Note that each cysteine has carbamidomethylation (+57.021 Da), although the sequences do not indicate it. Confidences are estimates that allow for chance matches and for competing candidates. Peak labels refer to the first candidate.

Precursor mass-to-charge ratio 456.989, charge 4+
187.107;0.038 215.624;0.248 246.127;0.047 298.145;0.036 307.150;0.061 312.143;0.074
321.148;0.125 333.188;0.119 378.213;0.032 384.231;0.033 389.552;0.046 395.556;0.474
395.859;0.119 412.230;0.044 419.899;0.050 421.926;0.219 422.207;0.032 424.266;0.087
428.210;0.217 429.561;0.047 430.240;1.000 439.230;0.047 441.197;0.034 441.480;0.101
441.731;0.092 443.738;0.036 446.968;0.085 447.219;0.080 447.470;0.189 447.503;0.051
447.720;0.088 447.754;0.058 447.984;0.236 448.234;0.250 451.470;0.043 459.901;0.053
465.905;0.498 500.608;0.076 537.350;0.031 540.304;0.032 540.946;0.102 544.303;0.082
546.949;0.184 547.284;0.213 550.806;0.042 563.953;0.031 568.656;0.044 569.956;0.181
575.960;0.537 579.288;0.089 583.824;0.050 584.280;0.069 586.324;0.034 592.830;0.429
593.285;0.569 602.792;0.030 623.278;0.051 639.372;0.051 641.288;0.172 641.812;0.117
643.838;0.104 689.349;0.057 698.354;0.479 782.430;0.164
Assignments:
y3	333.188
y4	430.240
y4(2+)	215.624
y10(2+)	544.303
y11(2+)	592.830
y11(3+)	395.556
y15(3+)	546.949
y16(3+)	575.960
b2	187.107
b6	641.288
b6(2+)	321.148
b11(2+)	593.285
b11(3+)	395.859
b12(2+)	641.812
b12(3+)	428.210
b13(2+)	698.354
b13(3+)	465.905
y4-H2O	412.230
y11-H2O(2+)	583.824
b6-H2O	623.278
b6-H2O(2+)	312.143
b11-H2O(2+)	584.280
b13-H2O(2+)	689.349
y15(3+) iso1	547.284
Peptide call: VSEHTSPGSRFPLPSAR - 0.99
Elemental formula: C79H125N25O25 | Theoretical neutral mass: 1823.9278 Da | Bonds covered: 8 of 16 | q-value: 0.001 | Protein match: Protocadherin gamma A11 (Pcdhga11, Q91XY8) | Protein positions: 142-158 | Protein's organism: Mus musculus | Measured neutral mass: 1823.927 Da

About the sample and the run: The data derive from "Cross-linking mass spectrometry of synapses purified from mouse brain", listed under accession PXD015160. Taxon: Mus musculus. Sample details: material: hippocampal synaptosomes; treatment: DSSO cross-linking. The digesting enzyme was trypsin. The fragmentation method was CID, and the measurements were made on LTQ Orbitrap.